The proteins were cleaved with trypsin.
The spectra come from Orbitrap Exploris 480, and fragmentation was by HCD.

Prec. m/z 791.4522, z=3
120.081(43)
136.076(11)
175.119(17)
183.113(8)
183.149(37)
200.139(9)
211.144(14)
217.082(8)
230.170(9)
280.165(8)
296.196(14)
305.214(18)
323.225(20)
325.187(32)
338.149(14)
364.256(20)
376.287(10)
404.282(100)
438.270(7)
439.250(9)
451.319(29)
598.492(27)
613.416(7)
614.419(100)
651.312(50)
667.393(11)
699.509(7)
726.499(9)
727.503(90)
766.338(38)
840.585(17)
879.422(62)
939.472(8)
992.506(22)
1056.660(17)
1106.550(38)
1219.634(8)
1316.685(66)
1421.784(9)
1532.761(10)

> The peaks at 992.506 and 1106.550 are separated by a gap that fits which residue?
The step is 114.044; asparagine (N) has residue mass 114.043 and matches it.

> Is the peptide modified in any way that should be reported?
Yes. To be listed: a TMTpro tag on the N-terminus and dioxidation on M17.

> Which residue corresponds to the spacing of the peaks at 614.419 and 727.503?
The distance between the peaks is 113.084, which fits the residue mass of leucine or isoleucine (L/I), 113.084.

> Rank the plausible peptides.
[TMTpro]-VPLLLSEPINIIDALEM[Dioxidation]R
ID confidence: highly likely

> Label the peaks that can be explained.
{"y1": 175.119, "y2": 338.149, "y5": 651.312, "y6": 766.338, "y7": 879.422, "y8": 992.506, "y9": 1106.550, "y10": 1219.634, "y11": 1316.685, "y13": 1532.761, "b1": 404.282, "b3": 614.419, "b4": 727.503, "b5": 840.585, "b7": 1056.660, "a1": 376.287, "a4": 699.509, "PL-CO internal": 183.149, "PL internal": 211.144, "SE internal": 217.082, "PIN internal": 325.187, "PINI internal": 438.270, "cleaved tag": 305.214}

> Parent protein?
Apolipoprotein B-100 (APOB, P04114), residues 2026 to 2043.

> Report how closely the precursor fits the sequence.
The theoretical value, m/z 791.4525, yields a relative error of -0.4 ppm.

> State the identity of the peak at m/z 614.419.
mz=614.419; ion=b3; description=the first 3 residues (VPL), charge 1+

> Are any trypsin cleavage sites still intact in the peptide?
No.